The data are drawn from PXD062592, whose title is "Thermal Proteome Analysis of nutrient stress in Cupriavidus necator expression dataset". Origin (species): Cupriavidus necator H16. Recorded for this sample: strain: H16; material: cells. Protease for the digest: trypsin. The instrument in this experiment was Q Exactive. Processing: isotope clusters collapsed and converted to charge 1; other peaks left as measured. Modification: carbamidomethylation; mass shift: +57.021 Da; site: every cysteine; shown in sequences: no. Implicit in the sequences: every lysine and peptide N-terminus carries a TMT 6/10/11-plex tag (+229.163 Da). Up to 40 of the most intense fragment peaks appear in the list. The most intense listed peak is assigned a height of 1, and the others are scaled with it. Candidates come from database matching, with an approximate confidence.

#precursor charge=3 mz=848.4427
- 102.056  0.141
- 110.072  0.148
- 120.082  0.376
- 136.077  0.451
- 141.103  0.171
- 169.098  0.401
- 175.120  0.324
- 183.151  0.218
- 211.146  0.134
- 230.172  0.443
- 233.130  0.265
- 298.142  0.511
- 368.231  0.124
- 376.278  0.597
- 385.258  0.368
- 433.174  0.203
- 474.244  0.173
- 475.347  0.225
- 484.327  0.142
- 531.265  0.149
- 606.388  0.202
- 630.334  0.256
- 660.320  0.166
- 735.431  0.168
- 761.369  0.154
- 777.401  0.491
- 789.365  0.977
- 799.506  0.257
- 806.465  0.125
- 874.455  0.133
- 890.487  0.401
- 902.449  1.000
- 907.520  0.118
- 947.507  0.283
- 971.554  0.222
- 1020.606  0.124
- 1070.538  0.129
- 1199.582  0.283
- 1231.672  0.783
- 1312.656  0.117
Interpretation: EDWELPAELPYGDTTLVPLR
ID confidence: near certain
Modified residues: only the fixed ones
Calculated monoisotopic mass: 2542.3158 Da
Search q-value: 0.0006
Protein: Dihydroorotase (pyrC, Q0KEE2)
Position in protein: 315-334
Protein's organism: Cupriavidus necator
Measured neutral mass: 2542.306 Da
Residues the ladder does not order: E1-D2, P6-A7, P10-Y11, G12-D13, T14-L16, P18-L19
What each peak is:
102.056	imm E
136.077	imm Y
141.103	internal PA-CO
169.098	internal PA
175.120	y1
183.151	internal LP-CO
211.146	internal LP
230.172	tag ion
298.142	internal PAE
368.231	y3-NH3
385.258	y3
433.174	internal PYGD
474.244	b2
484.327	y4
660.320	b3
761.369	a4
789.365	b4
799.506	y7
874.455	a5
902.449	b5
971.554	y9
1070.538	b7
1199.582	b8
1231.672	y11
1312.656	b9